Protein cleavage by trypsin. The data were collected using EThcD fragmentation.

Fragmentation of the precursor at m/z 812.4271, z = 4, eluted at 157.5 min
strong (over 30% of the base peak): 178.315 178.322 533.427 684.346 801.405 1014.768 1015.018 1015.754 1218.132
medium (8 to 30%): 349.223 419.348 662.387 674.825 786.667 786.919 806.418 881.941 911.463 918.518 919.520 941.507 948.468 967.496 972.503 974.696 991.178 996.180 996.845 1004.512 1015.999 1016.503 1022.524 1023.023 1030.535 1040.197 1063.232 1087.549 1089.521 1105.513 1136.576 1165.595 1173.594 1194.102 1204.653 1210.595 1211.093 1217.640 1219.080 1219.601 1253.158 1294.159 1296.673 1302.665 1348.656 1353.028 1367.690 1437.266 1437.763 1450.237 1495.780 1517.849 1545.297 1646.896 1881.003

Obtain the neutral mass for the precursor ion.
Neutral mass = 4 × (m/z − 1.00728) = 3245.679 Da.

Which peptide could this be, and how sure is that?
IFALAESLGGVESLIEHPAIMTHASIPADTR
Chance of being right: 99%

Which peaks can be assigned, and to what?
* 967.496 = y9
* 1030.535 = y19++
* 972.503 = y28+++
* 996.180 = y29+++ +A
* 1367.690 = z13
* 684.346 = z13++
* 801.405 = z15++ +HP
* 1022.524 = z19++
* 1136.576 = z21++ +VE
* 1450.237 = z28++
* 806.418 = b23+++
* 991.178 = b29+++
* 349.223 = c3 +IFA
* 662.387 = c6 +LAE
* 919.520 = c9 +SLG
* 1204.653 = c12 +GVE
* 1517.849 = c15 +SLI
* 1646.896 = c16 +E
* 1881.003 = c18 +HP
* 1217.640 = c23++
* 1253.158 = c24++ +A
* 1437.266 = c28++
* 996.845 = c29+++ +D
* 1545.297 = c30++ +T
* 941.507 = b10-H2O
* 918.518 = c9-H
* 1023.023 = z19++ 13C
* 1437.763 = c28++ 13C

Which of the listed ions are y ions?
y9, y19, y28 and y29.